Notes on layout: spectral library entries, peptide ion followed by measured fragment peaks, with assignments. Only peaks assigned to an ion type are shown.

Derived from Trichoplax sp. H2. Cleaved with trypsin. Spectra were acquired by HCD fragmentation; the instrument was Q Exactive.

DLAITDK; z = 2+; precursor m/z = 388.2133
86.097 64 imm(L/I)
129.102 6 y1-H2O
147.113 14 y1
157.133 13 internal-LA-CO
185.129 6 internal-LA
201.123 100 a2
229.118 18 b2
262.139 12 y2
300.153 4 b3
363.185 22 y3
476.272 6 y4
547.306 19 y5
Reliability: highly likely

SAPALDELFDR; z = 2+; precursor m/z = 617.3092
86.097 27 imm(L/I)
102.056 1 imm(E)
120.081 6 imm(F)
131.081 38 a2
141.065 1 b2-H2O
141.102 66 internal-AP-CO
159.076 15 b2
169.097 100 internal-AP
175.119 33 y1
201.123 2 internal-LD-CO
229.119 2 internal-LD
238.119 2 b3-H2O
256.129 8 b3
273.119 1 y2-NH3
282.180 16 internal-PAL
290.146 5 y2
309.155 4 b4-H2O
327.166 7 b4
358.160 1 internal-LDE
397.207 17 internal-PALD
420.191 1 y3-NH3
422.241 1 b5-H2O
437.213 14 y3
526.250 3 internal-PALDE
529.264 2 y9-H2O++
538.273 65 y9++
550.298 12 y4
661.326 2 y5-H2O
679.340 20 y5
794.366 50 y6
907.449 55 y7
978.489 28 y8
1075.534 13 y9
Reliability: almost certain